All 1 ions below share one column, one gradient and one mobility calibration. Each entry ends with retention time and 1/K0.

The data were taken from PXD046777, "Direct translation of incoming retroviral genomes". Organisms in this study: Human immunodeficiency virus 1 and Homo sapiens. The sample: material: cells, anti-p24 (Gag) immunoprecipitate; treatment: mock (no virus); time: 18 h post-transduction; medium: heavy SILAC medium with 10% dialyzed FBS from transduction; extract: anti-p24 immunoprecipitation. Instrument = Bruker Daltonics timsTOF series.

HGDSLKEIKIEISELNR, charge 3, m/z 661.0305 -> 1/K0 0.951, RT 21.6 min